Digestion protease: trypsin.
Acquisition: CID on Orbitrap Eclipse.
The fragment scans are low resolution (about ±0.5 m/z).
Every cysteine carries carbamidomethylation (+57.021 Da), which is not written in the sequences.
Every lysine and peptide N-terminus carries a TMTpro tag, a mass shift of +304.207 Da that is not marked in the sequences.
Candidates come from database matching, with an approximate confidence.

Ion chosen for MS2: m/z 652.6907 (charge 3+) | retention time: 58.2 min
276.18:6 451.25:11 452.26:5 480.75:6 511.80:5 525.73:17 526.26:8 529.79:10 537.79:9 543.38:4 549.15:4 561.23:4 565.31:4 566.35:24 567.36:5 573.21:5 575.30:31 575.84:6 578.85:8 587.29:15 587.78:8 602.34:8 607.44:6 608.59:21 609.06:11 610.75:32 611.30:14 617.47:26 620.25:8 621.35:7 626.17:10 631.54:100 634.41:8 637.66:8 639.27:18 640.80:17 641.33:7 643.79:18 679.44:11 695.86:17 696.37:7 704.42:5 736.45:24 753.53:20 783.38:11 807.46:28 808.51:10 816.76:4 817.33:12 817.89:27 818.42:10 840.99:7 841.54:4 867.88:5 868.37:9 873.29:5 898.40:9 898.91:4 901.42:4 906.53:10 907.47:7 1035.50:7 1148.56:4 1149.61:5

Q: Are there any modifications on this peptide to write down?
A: Yes. Reportable: oxidation on M4.

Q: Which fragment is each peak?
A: b8++ 610.75; b7++ 575.30; y5+ 807.46; y4+ 736.45; y2+ 566.35; b11++ or b4+ 753.53; b9++ 639.27; b10++ 695.86; b6++ 525.73; y11++ 783.38; y3+ 679.44; y1+ 451.25; y5+ iso1 808.51; y6+ 906.53; y8++ 602.34; y2+ iso1 567.36; b7+ 1149.61; y1+ iso1 452.26

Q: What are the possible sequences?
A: STLM[Oxidation]HCVAGLDK
Reliability: 0.99

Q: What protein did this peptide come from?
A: Methionine ABC transporter ATP-binding protein (KY5_0644, A0A291Q248), residues 51 to 62.

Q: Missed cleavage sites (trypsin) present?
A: It has none.